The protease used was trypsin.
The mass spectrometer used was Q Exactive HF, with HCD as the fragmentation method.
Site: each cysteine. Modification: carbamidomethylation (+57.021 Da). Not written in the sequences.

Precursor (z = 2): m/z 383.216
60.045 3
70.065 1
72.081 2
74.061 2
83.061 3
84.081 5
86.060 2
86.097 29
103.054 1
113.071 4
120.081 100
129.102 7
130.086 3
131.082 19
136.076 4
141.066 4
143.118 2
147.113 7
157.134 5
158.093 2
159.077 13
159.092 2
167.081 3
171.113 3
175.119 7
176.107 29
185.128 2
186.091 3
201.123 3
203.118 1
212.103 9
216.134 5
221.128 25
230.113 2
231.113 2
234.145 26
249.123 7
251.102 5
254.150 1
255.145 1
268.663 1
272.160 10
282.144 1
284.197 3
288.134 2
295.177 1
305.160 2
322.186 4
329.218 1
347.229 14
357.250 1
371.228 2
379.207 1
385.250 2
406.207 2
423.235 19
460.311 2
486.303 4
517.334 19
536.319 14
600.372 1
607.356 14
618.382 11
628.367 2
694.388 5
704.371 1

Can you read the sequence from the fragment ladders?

Precursor m/z = 383.216, charge = 2+, neutral mass = 764.417 Da.

y-ion series, C-terminus onward, starting at 19.018 (water plus a proton):
y1 175.119: +156.101 = R
y2 322.186: +147.067 = F
y3 423.235: +101.049 = T
y4 536.319: +113.084 = L/I
y5 607.356: +71.037 = A
y6 694.388: +87.032 = S
Intact peptide (MH+) less the final y ion: 71.04 = A

Beginning at a proton (1.007), read the b ions from the N-terminus:
b2 159.077: +158.070 = a mass that would fit A + S, or G + T
b3 230.113: +71.036 = A

The matching sequence is ASALTFR, which has a calculated mass of 764.418 Da. The mass differences alone cannot distinguish L from I.

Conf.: 99%
Peak identities:
mz,ion
175.119,y1
322.186,y2
423.235,y3
536.319,y4
268.663,y4++
607.356,y5
694.388,y6
159.077,b2
230.113,b3
158.093,y1-NH3
305.160,y2-NH3
406.207,y3-NH3
295.177,y5-H2O++
141.066,b2-H2O
212.103,b3-H2O
131.082,a2
157.134,AL-CO internal
185.128,AL internal
254.150,SAL-H2O internal
272.160,SAL internal
60.045,imm S
74.061,imm T
86.097,imm L/I
120.081,imm F
Probably co-isolated: FTGIISK/2 at m/z 383.23, with y1 147.113, y2 234.145, b2 249.123, y3 347.229, y4 460.311, y5 517.334, y6 618.382